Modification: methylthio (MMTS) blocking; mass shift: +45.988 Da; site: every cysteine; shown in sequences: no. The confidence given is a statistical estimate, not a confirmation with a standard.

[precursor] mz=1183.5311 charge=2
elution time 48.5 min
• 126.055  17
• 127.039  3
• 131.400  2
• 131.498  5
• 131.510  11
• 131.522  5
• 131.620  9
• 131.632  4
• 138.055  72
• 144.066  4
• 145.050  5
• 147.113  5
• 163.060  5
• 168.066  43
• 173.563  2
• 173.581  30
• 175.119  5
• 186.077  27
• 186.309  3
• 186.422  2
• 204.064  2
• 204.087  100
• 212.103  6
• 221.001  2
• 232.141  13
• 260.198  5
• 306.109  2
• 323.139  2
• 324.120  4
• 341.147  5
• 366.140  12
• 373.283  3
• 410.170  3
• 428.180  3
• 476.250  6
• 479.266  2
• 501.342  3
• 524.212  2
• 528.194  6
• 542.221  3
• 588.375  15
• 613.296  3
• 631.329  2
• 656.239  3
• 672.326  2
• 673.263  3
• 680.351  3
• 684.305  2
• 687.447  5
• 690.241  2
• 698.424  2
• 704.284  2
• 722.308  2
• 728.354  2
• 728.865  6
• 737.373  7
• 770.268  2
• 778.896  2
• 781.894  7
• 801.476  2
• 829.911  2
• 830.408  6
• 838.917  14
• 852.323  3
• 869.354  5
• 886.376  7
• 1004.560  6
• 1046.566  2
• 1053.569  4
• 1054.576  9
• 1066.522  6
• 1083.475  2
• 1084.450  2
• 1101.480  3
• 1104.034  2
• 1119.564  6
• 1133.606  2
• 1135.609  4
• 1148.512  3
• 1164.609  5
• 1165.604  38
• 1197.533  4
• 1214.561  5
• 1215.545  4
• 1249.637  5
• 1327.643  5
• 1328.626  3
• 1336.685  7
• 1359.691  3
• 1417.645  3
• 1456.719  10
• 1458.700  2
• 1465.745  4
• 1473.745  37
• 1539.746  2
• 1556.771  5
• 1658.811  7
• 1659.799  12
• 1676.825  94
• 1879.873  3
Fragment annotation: 138.055 is oxonium HexNAc fragment | 144.066 is oxonium HexNAc fragment | 147.113 is y1 | 168.066 is oxonium HexNAc-2H2O | 186.077 is oxonium HexNAc-H2O | 204.087 is oxonium HexNAc | 212.103 is b2 | 260.198 is y2 | 323.139 is b3-H2O | 324.120 is b3-NH3 | 341.147 is b3 | 366.140 is oxonium HexHexNAc | 373.283 is y3 | 410.170 is b4-H2O | 428.180 is b4 | 501.342 is y4 | 524.212 is b5-H2O | 528.194 is oxonium Hex2HexNAc | 542.221 is b5 | 588.375 is y5 | 656.239 is b6-NH3 | 673.263 is b6 | 680.351 is y12++ | 687.447 is y6 | 737.373 is Y0++ | 770.268 is b7-NH3 | 801.476 is y7 | 838.917 is Y1++ | 869.354 is b8-NH3 | 886.376 is b8 | 1046.566 is y9 | 1084.450 is b10-NH3 | 1101.480 is b10 | 1133.606 is y10 | 1197.533 is b11-NH3 | 1214.561 is b11 | 1327.643 is b12 | 1359.691 is y12 | 1473.745 is Y0 | 1676.825 is Y1 | 1879.873 is Y2
Candidate: NPESNMN(HexNAc2Hex3)VSQIIK, high
Bond coverage: 12 of 12 | Observed mass: 2365.048 Da

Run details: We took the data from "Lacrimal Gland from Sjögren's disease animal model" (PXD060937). The specimen is from Mus musculus. Lacrimal glands lysed in 8 M urea buffer, sonicated; 200 µg protein digested with trypsin/Lys-C on S-Trap; nanoLC (C18, 120 min gradient) on Orbitrap Fusion, DDA top-20 HCD, label-free quantitation. The sample: material: lacrimal gland; strain: NOR/LtJ (NOD-derived); health: Sjögren's disease model (dry eye); time: 38 weeks of age; extract: urea lysate, S-Trap tryptic digest. The digestion used trypsin. MS2 spectra: HCD, acquired on Orbitrap Fusion ETD.